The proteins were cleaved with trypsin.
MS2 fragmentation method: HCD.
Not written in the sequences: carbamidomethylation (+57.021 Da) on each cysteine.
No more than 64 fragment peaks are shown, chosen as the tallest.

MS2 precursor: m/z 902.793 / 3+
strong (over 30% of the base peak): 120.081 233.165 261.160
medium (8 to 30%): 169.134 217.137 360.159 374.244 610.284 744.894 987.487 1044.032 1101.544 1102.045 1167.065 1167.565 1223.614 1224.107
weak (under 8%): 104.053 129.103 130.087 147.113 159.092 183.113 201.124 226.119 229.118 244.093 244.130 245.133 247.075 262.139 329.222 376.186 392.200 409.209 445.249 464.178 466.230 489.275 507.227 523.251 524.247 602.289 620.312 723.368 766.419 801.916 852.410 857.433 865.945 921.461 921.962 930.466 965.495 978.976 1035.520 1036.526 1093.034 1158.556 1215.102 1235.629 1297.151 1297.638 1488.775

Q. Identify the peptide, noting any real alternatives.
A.
* IFLMDLNEQNPRAQALEISGGFDK, probability 99%

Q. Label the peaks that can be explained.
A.
Imm-M: 104.053
Imm-F: 120.081
y1-H2O: 129.103
y1-NH3: 130.087
y1: 147.113
internal-IS-H2O: 183.113
internal-IS: 201.124
internal-LM-CO: 217.137
internal-DL: 229.118
a2: 233.165
internal-NE: 244.093
y2-H2O: 244.130
internal-LM: 245.133
internal-MD: 247.075
b2: 261.160
y2: 262.139
internal-LMD: 360.159
b3: 374.244
internal-FLM: 392.200
y3: 409.209
y4: 466.230
internal-FLMD: 507.227
y5: 523.251
y6: 610.284
b5: 620.312
y7: 723.368
y14++: 744.894
y15++: 801.916
y8: 852.410
y16-NH3++: 857.433
y16++: 865.945
y17-H2O++: 921.461
y17-NH3++: 921.962
y17++: 930.466
y9: 965.495
y18-NH3++: 978.976
y18++: 987.487
y19-NH3++: 1035.520
y10: 1036.526
y19++: 1044.032
y20-NH3++: 1093.034
y20++: 1101.544
y20++ 13C: 1102.045
y21-NH3++: 1158.556
y21++: 1167.065
y21++ 13C: 1167.565
y22-NH3++: 1215.102
y22++: 1223.614
y22++ 13C: 1224.107
y12: 1235.629
y23++: 1297.151
b11-H2O: 1297.638
y14: 1488.775

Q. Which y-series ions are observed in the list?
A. y1, y2, y3, y4, y5, y6, y7, y8, y9, y10, y12, y14, y15, y16, y17, y18, y19, y20, y21, y22 and y23.

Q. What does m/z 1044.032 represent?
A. You are looking at y19++ at m/z 1044.032, which corresponds to the last 19 residues (LNEQNPRAQALEISGGFDK), charge 2+.